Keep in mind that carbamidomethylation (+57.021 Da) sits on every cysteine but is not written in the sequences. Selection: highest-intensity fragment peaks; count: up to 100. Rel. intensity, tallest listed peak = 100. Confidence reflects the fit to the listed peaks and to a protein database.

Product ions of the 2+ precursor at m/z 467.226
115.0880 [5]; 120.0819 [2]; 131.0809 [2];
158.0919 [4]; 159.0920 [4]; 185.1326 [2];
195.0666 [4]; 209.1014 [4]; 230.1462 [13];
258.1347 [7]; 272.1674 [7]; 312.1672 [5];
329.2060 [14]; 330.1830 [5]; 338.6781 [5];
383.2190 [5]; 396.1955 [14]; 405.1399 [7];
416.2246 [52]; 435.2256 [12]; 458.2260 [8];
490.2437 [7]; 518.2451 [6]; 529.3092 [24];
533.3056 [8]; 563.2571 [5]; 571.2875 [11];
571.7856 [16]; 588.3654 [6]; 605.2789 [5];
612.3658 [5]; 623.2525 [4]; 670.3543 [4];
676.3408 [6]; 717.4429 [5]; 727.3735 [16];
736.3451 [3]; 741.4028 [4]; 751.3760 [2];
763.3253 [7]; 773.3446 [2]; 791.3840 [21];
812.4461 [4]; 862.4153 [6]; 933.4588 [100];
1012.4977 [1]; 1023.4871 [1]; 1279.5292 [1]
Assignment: AADM[+15.9949]LSGPR (confidence 99%)
Formula: C37H64N12O14S | Backbone bonds with an ion: 7 of 8 | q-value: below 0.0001 | Residues the ladder does not order: P8-R9
Fragment matches:
y2 272.1674
y3 329.2060
y4 416.2246
y5 529.3092
y6 676.3408
y6(2+) 338.6781
y7 791.3840
y7(2+) 396.1955
y8 862.4153
b4 405.1399
b5 518.2451
b6 605.2789
y1-17 158.0919
y3-17 312.1672
y7-64 727.3735
y7-18 773.3446
a2 115.0880
a5 490.2437
precursor-64(2+) 435.2256
precursor-18(2+) 458.2260
precursor 933.4588

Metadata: Proteolytic enzyme: trypsin.